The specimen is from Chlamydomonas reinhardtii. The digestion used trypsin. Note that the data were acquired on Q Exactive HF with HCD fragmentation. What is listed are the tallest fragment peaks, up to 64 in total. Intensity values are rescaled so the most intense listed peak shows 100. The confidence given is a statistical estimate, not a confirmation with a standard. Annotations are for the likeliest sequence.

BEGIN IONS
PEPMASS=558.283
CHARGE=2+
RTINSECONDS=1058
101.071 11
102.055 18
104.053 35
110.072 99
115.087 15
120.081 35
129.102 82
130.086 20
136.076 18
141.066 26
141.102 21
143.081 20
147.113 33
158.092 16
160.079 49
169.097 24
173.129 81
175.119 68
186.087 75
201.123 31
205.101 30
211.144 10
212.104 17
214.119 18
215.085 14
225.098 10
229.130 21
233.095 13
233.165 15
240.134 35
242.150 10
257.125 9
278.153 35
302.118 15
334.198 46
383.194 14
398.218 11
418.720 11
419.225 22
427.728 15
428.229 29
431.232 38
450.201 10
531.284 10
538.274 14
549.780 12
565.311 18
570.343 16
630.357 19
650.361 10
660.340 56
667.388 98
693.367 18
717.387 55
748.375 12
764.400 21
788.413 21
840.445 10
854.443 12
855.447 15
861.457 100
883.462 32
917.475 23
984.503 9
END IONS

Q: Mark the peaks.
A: 175.12 y1; 570.34 y5; 667.39 y6; 334.20 y6 2+; 883.46 y8; 984.50 y9; 233.10 b2; 158.09 y1-NH3; 650.36 y6-NH3; 215.09 b2-H2O; 302.12 b3-H2O; 205.10 a2; 101.07 Q immonium; 102.06 E immonium; 104.05 M immonium

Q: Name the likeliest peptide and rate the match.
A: MTSEPPQGLR (99%)